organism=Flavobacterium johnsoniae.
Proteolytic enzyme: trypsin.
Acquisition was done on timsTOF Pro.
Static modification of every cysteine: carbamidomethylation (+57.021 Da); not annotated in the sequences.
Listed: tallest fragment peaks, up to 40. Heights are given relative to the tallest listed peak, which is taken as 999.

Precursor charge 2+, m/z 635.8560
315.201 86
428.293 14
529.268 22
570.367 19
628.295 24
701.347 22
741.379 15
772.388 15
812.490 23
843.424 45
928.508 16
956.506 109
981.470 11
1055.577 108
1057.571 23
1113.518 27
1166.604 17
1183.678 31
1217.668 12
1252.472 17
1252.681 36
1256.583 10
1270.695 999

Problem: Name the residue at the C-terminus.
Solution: K, lysine.

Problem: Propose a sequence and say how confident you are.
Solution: SKGGEELAAIPAK
Confidence in the match: 0.99
Other contenders: none found

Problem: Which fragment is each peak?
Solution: 315.201 is y3 | 428.293 is y4 | 570.367 is y6 | 701.347 is b7 | 772.388 is b8 | 812.490 is y8 | 843.424 is b9 | 928.508 is a10 | 956.506 is b10 | 1055.577 is y11 | 1183.678 is y12

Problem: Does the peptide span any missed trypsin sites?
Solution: 1: after K2.

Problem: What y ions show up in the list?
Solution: y3, y4, y6, y8, y11 and y12.

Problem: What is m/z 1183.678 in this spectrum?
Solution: The ion y12 gives the peak at m/z 1183.678; it corresponds to the last 12 residues (KGGEELAAIPAK), charge 1+.